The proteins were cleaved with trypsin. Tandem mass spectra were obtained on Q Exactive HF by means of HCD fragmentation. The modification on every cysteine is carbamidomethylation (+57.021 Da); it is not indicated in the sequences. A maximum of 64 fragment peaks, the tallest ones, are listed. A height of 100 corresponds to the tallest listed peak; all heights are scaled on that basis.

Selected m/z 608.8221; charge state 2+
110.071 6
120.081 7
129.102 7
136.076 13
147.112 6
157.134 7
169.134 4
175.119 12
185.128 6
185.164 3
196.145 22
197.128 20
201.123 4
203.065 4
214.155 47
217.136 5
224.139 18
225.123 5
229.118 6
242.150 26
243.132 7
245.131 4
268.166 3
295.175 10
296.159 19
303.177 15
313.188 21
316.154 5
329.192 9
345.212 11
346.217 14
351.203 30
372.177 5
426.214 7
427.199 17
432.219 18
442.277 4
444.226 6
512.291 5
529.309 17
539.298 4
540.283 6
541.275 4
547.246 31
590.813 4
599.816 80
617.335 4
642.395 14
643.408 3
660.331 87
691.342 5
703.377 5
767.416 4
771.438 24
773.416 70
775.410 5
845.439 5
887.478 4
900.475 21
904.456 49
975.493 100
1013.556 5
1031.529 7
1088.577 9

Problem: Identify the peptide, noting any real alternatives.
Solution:
  QLAMILDEQR (prob. 0.99)

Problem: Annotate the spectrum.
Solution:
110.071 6 none
120.081 7 none
129.102 7 none
136.076 13 none
147.112 6 none
157.134 7 internal-LA-CO
169.134 4 none
175.119 12 y1
185.128 6 internal-LA
185.164 3 none
196.145 22 none
197.128 20 none
201.123 4 internal-LD-CO
203.065 4 none
214.155 47 a2
217.136 5 internal-MI-CO
224.139 18 b2-H2O
225.123 5 b2-NH3
229.118 6 internal-LD
242.150 26 b2
243.132 7 none
245.131 4 internal-MI
268.166 3 none
295.175 10 b3-H2O
296.159 19 b3-NH3
303.177 15 y2
313.188 21 b3
316.154 5 none
329.192 9 none
345.212 11 none
346.217 14 none
351.203 30 none
372.177 5 none
426.214 7 b4-H2O
427.199 17 b4-NH3
432.219 18 y3
442.277 4 none
444.226 6 b4
512.291 5 none
529.309 17 none
539.298 4 b5-H2O
540.283 6 b5-NH3
541.275 4 none
547.246 31 y4
590.813 4 none
599.816 80 prec-H2O++
617.335 4 none
642.395 14 none
643.408 3 none
660.331 87 y5
691.342 5 none
703.377 5 none
767.416 4 b7-H2O
771.438 24 none
773.416 70 y6
775.410 5 none
845.439 5 none
887.478 4 none
900.475 21 none
904.456 49 y7
975.493 100 y8
1013.556 5 none
1031.529 7 none
1088.577 9 y9
Probably mixed in: SDLEELSLGPR, charge 2, m/z 608.32; its peaks: b2 203.065, y3 329.192, y4 442.277, y5 529.309, y6 642.395, y7 771.438, y8 900.475, y9 1013.556